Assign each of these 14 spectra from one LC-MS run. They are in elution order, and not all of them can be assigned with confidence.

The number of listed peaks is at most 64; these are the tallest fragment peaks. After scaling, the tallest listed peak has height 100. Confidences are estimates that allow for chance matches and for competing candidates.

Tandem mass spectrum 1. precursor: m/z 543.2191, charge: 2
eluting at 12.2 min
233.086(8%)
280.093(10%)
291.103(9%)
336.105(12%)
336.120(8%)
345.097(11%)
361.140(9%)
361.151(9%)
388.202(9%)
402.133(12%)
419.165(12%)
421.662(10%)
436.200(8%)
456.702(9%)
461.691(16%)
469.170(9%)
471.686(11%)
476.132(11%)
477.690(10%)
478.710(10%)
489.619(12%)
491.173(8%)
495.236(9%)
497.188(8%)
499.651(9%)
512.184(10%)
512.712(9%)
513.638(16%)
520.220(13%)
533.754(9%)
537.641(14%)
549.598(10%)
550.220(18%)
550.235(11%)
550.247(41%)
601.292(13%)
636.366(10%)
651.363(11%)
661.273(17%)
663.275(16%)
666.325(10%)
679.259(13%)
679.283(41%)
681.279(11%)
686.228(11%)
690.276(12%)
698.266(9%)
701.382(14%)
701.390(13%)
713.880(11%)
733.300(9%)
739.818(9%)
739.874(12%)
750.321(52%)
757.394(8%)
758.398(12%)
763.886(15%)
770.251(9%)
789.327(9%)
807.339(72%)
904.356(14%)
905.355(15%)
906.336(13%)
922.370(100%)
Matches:
1) YN[+0.9840]GAENTC[+57.0215]R (confidence 99%)
PTMs: deamidation on N2 and carbamidomethylation on C8
Intensity explained: 40%
Order not fixed by the main ion series: T7-R9
Annotation: {"336.120": "b3", "419.165": "y3-NH3", "436.200": "y3", "461.691": "y8++", "550.235": "y4", "661.273": "y5-H2O", "679.283": "y5", "733.300": "y6-NH3", "750.321": "y6", "789.327": "y7-H2O", "807.339": "y7", "904.356": "y8-H2O", "905.355": "y8-NH3", "922.370": "y8"}

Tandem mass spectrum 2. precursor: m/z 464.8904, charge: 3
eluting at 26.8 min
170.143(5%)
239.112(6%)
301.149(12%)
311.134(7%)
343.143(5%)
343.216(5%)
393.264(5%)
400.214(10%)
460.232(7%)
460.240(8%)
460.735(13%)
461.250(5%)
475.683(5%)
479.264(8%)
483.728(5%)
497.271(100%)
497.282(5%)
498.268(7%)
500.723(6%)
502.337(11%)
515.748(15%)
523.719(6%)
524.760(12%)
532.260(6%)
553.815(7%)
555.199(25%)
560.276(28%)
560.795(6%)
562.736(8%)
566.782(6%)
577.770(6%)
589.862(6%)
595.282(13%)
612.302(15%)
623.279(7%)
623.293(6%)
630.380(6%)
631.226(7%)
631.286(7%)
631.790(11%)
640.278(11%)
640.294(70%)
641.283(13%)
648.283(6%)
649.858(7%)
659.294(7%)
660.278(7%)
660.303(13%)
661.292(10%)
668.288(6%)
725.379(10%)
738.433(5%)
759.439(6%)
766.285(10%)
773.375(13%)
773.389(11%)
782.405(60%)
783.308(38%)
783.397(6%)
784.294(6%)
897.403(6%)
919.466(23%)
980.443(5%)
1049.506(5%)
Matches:
1) IC[+57.0215]AEHGIDPVN[-17.0265]GK (confidence 70%)
Annotation: {"301.149": "y3", "400.214": "y4", "460.232": "y9++", "497.271": "y5", "515.748": "y10-H2O++", "524.760": "y10++", "560.276": "y11++", "595.282": "y6-NH3", "612.302": "y6", "631.286": "y12-H2O++", "640.294": "y12++", "668.288": "b6", "725.379": "y7", "782.405": "y8", "919.466": "y9"}

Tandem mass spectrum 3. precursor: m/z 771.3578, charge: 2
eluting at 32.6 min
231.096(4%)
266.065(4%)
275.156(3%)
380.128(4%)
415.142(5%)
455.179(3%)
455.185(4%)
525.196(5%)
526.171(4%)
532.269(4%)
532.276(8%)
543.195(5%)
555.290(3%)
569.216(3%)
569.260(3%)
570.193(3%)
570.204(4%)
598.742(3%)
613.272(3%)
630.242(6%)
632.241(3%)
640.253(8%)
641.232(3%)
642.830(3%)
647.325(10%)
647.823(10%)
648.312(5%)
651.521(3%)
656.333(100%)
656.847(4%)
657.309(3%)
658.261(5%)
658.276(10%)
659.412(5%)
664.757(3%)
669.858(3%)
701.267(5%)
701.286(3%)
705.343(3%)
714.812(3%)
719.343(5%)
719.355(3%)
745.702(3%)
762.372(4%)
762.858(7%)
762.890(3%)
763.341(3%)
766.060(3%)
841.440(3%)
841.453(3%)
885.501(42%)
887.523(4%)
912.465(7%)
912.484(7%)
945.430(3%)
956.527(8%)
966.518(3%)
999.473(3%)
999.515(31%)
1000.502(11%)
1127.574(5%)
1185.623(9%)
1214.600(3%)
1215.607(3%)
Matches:
1) DDPSQSAN[-17.0265]VLGEAQK (confidence 70%)
Annotation: {"415.142": "b4", "525.196": "b5-H2O", "526.171": "b5-NH3", "532.276": "y5", "543.195": "b5", "555.290": "y11-H2O++", "630.242": "b6", "647.325": "y13-H2O++", "647.823": "y13-NH3++", "656.333": "y13++", "701.267": "b7", "705.343": "y14-NH3++", "762.858": "p-NH3++", "841.440": "y8", "912.484": "y9", "999.515": "y10", "1127.574": "y11", "1214.600": "y12", "1215.607": "y12 13C"}

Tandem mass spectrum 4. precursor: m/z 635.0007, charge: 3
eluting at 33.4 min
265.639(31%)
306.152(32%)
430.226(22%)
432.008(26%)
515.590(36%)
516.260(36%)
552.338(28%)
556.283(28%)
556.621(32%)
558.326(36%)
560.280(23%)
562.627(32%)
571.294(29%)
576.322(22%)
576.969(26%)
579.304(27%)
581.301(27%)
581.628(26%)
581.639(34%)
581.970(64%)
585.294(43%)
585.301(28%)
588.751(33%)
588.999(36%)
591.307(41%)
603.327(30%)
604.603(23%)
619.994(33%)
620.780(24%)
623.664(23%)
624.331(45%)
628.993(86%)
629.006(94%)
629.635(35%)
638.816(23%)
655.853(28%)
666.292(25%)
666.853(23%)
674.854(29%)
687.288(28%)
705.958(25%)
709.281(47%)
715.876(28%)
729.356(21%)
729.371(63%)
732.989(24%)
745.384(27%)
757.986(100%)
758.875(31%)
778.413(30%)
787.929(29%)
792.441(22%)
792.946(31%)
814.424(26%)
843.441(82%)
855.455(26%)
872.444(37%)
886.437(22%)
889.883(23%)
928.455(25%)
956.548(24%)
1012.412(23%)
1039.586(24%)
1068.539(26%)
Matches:
1) GHVVHGVC[+57.0215]TGKPVEIGGSL (confidence 60%)
Annotation: {"628.993": "p-H2O+++", "655.853": "b13-H2O++", "729.371": "b14++", "814.424": "b16++", "886.437": "b18++", "956.548": "y10", "1039.586": "y11-H2O"}

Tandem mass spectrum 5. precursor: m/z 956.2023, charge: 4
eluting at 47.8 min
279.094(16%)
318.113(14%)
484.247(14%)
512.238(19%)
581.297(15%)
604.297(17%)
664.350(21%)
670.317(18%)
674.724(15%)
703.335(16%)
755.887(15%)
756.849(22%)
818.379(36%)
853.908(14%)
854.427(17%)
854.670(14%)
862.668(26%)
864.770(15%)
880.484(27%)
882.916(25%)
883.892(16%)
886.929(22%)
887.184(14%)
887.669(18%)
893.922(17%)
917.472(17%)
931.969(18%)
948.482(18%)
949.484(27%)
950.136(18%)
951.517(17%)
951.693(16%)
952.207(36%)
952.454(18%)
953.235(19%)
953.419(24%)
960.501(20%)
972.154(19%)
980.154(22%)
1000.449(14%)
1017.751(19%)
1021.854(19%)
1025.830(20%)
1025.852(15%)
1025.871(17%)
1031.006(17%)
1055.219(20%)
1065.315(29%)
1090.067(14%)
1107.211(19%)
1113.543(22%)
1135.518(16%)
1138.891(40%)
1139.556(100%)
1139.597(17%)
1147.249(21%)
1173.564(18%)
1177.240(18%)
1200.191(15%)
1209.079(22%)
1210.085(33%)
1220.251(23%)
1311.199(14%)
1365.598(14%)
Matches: not identified

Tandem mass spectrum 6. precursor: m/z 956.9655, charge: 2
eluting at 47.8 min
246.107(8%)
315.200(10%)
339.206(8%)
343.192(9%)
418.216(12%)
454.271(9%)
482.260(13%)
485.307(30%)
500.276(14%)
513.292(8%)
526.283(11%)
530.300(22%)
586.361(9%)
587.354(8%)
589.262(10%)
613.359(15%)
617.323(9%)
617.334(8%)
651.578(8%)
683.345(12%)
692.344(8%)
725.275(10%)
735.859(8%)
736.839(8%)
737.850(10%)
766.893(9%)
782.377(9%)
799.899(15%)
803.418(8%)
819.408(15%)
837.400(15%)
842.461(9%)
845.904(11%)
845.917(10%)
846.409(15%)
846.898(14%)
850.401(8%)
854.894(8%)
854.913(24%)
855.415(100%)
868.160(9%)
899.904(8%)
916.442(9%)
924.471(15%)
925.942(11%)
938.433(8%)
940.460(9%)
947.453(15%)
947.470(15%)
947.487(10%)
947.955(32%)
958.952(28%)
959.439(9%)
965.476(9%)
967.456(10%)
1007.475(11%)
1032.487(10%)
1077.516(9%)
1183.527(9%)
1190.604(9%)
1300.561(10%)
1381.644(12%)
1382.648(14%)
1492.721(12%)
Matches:
1) IATMISEAETM[+15.9949]MTPLQK via the M+2 peak (confidence 30%)
2) IATMISEAETMM[+15.9949]TPLQK via the M+2 peak (confidence 25%)
The site of the modification is ambiguous.
Annotation (top candidate): {"485.307": "y4", "530.300": "b5", "586.361": "y5", "617.334": "b6", "846.409": "y7-H2O", "854.894": "y15-H2O++", "947.453": "p-NH3++", "947.470": "y8-H2O", "947.955": "p-NH3++ 13C", "965.476": "y8", "1077.516": "y9-NH3", "1381.644": "y12", "1382.648": "y12 13C"}

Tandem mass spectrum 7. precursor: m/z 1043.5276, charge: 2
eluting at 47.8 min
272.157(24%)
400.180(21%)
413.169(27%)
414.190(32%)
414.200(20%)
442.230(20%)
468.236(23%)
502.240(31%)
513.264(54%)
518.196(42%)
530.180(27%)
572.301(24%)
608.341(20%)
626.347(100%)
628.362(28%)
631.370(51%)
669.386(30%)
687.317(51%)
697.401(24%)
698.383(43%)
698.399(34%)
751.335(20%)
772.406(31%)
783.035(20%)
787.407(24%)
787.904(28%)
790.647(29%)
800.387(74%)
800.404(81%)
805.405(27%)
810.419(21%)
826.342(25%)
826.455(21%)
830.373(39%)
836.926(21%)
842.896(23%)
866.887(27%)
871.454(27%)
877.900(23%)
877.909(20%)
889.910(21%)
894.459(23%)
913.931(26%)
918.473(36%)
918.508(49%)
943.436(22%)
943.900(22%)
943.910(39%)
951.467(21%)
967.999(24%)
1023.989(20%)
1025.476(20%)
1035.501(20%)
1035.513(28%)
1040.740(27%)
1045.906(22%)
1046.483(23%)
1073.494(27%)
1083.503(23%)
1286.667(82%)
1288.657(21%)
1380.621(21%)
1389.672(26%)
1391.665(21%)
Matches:
1) ALGGDVIACPADVTNVEQVSK (confidence 65%)
Annotation: {"414.200": "b5", "513.264": "b6", "572.301": "y5-H2O", "608.341": "b7-H2O", "626.347": "b7", "697.401": "b8", "772.406": "a9", "787.407": "y15++", "787.904": "y15++ 13C", "800.404": "b9", "836.926": "y16++", "894.459": "y17++", "951.467": "y19++", "1083.503": "b12", "1286.667": "y12", "1380.621": "b15-NH3", "1389.672": "y13"}

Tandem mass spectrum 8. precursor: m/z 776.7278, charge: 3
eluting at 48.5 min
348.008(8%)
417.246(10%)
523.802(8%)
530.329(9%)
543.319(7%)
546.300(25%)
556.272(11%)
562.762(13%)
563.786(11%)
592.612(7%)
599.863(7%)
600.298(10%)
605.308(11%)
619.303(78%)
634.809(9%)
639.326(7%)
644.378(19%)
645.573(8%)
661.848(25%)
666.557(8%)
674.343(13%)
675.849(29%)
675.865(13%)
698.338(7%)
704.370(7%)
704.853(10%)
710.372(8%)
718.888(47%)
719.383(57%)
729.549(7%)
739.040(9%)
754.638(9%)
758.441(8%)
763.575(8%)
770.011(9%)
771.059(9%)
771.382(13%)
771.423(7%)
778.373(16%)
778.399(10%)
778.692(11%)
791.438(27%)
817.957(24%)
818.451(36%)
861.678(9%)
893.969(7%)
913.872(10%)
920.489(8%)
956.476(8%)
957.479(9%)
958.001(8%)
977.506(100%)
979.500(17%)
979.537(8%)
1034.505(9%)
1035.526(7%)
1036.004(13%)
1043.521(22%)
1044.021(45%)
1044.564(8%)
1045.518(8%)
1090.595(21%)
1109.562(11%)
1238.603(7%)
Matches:
1) IQQVLHTC[+57.0215]EQIGEFNLIER via the M+1 peak (confidence 60%)
2) IQQ[+0.9840]VLHTC[+57.0215]EQIGEFNLIER (confidence 15%)
3) IQ[+0.9840]QVLHTC[+57.0215]EQIGEFNLIER (confidence 5%)
Annotation (top candidate): {"417.246": "y3", "530.329": "y4", "619.303": "b10++", "644.378": "y5", "674.343": "y11++", "675.849": "b11++", "791.438": "y6", "920.489": "y7", "977.506": "y8", "979.500": "y16++", "1034.505": "y17-H2O++", "1043.521": "y17++", "1044.021": "y17++ 13C", "1090.595": "y9", "1109.562": "b9"}

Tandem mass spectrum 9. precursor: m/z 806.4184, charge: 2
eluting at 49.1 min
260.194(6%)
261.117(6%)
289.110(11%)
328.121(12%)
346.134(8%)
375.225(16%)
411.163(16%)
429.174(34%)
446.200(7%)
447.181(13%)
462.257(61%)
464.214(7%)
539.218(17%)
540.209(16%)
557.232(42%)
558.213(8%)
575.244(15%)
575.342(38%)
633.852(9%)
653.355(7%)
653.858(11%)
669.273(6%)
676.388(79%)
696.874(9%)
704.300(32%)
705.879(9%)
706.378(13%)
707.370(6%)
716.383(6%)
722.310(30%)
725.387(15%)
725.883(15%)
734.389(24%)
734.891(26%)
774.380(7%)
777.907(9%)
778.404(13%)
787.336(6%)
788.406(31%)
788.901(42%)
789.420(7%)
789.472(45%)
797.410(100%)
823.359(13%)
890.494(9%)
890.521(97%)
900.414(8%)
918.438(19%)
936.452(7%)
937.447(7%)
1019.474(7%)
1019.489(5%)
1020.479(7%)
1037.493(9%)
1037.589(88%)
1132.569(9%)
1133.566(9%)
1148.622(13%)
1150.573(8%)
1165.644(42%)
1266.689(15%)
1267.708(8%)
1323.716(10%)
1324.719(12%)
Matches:
1) GDNIFFEITKDSIL (confidence 55%)
Annotation: {"575.342": "y5", "676.388": "y6", "777.907": "y13++", "778.404": "y13++ 13C", "789.472": "y7", "797.410": "p-H2O++", "823.359": "b7", "918.438": "b8-H2O", "936.452": "b8", "937.447": "b8 13C", "1019.489": "b9-H2O", "1020.479": "b9-NH3", "1037.493": "b9"}

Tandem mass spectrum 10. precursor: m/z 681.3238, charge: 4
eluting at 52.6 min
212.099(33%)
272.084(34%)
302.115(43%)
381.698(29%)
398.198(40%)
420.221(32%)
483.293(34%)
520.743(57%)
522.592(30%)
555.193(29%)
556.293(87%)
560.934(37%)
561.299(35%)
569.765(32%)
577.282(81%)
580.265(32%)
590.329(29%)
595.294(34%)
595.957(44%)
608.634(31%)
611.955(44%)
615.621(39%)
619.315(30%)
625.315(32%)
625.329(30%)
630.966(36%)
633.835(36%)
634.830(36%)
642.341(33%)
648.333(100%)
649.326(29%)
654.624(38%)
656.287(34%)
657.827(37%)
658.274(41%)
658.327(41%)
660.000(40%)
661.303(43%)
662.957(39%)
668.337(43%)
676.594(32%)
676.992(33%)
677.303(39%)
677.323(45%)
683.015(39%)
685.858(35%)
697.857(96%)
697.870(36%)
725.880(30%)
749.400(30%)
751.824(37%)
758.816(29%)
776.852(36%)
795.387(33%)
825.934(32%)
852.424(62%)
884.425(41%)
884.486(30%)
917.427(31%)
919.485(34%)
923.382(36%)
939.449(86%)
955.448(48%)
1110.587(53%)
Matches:
1) NGKPDHDIYLLQWDSSGFSDSIAR via the M+1 peak (confidence 85%)
PTMs: none
Intensity explained: 27%
Order not fixed by the main ion series: N1-Y9, W13-S15, D20-R24
Annotation: {"398.198": "y7++", "520.743": "b9++", "561.299": "y5", "577.282": "b10++", "625.315": "b11-NH3++", "633.835": "b11++", "648.333": "y6", "697.857": "b12++", "795.387": "y7", "852.424": "y8", "939.449": "y9", "955.448": "b17-NH3++"}

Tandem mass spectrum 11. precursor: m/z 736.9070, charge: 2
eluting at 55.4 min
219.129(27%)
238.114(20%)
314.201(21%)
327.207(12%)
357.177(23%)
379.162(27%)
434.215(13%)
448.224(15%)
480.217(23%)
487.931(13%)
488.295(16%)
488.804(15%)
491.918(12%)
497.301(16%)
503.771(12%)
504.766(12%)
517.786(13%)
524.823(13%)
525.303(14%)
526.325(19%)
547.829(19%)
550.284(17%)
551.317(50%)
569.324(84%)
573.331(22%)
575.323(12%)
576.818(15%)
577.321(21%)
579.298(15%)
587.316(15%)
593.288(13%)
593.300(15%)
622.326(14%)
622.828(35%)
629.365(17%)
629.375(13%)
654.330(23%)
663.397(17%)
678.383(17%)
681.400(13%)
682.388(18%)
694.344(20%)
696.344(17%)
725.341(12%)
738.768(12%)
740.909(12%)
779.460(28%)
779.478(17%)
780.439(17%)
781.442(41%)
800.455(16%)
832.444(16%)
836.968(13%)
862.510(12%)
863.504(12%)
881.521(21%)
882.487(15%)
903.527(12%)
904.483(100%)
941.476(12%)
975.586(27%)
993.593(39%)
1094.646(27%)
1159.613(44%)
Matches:
1) LVTPTPGLTLTC[+57.0215]TV (confidence 75%)
2) LVTPTGPLTLTC[+57.0215]TV (confidence 5%)
The order of two neighbouring residues is in doubt.
Annotation (top candidate): {"314.201": "b3", "379.162": "y3", "480.217": "y4", "593.300": "y5", "694.344": "y6", "779.460": "b8", "862.510": "b9-H2O", "975.586": "b10-H2O", "993.593": "b10", "1094.646": "b11", "1159.613": "y11"}

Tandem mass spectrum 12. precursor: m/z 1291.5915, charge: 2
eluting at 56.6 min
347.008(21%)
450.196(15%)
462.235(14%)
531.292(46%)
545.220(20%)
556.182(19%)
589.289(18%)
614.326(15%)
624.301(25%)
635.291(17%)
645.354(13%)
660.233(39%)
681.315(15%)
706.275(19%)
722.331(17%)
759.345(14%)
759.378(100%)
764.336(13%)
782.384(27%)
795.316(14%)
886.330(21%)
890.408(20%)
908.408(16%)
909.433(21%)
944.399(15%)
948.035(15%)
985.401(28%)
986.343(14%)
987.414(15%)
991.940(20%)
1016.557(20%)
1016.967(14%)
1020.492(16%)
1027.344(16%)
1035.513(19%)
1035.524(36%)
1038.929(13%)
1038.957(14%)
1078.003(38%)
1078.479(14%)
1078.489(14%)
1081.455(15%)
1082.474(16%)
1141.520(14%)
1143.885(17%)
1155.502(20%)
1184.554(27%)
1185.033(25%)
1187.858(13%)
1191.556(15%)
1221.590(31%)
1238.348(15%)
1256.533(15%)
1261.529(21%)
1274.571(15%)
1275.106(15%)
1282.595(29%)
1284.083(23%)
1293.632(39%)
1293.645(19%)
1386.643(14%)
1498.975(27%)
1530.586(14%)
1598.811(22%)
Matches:
1) DVSQDDPEVQFTWYINNEQVR (confidence 60%)
Annotation: {"531.292": "y4", "545.220": "b5", "759.378": "y6", "886.330": "b8", "985.401": "b9", "1035.524": "y8", "1184.554": "y19++", "1221.590": "y9", "1282.595": "p-H2O++"}

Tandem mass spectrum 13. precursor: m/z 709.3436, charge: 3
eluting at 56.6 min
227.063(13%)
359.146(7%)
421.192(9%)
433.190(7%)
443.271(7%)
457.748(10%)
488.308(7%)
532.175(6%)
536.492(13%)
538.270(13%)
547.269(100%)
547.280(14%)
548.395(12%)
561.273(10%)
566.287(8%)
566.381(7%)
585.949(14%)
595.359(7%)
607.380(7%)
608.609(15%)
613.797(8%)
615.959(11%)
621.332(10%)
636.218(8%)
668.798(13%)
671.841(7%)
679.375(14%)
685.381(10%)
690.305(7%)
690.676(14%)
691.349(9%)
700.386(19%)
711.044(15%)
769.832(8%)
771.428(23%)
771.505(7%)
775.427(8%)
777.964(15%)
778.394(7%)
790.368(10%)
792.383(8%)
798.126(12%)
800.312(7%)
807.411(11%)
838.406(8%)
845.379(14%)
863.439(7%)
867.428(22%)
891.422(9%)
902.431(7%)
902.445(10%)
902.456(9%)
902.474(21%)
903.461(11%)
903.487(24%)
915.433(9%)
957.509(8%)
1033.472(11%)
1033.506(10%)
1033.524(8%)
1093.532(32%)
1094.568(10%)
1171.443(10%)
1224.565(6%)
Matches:
1) TKDELIAMMPEYDAMIVR (confidence 80%)
Annotation: {"538.270": "y9-H2O++", "547.269": "y9++", "700.386": "b6", "771.428": "b7", "867.428": "y7", "891.422": "y15++", "902.474": "b8", "1033.506": "b9", "1093.532": "y9", "1224.565": "y10"}

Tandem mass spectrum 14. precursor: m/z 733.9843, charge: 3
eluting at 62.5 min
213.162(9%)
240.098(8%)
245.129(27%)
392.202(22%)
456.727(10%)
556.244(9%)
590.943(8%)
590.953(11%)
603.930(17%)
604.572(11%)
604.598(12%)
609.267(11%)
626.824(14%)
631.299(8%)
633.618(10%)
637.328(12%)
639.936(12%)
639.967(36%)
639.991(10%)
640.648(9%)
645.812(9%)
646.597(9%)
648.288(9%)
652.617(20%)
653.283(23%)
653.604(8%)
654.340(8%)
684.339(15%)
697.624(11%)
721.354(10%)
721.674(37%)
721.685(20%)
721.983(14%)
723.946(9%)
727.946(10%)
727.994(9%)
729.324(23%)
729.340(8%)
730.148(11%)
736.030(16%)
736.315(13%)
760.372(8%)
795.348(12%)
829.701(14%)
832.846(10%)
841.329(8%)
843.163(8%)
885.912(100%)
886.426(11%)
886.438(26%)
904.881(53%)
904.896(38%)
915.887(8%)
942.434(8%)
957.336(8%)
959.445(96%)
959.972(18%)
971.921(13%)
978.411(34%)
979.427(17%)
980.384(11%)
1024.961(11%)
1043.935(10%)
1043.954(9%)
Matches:
1) LMFPVEHGVIEDWMAMEK with a calcium ion in place of two protons (+37.947 Da); the site is not settled (confidence 40%)
Annotation: {"245.129": "b2", "392.202": "b3", "609.267": "y5", "652.617": "y16+++", "727.994": "p-H2O+++", "795.348": "y6", "904.881": "y15++", "978.411": "y16++", "1043.935": "y17++"}

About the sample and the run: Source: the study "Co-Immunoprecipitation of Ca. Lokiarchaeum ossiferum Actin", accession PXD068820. In terms of species, the sample is from Candidatus Lokiarchaeum ossiferum. Mild formaldehyde crosslinking, detergent lysis, anti-Lokiactin or IgG magnetic-bead IP; on-bead LysC/trypsin digestion, C18 StageTips; nanoLC (Aurora C18, 60 min gradient) on timsTOF HT in DDA-PASEF mode; FragPipe label-free quantification. Sample conditions: material: formaldehyde-crosslinked cell lysate; treatment: anti-Lokiactin antibody pull-down; extract: immunoprecipitation, on-bead digest. The protease here was trypsin. The mass spectrometer used for acquisition was timsTOF HT.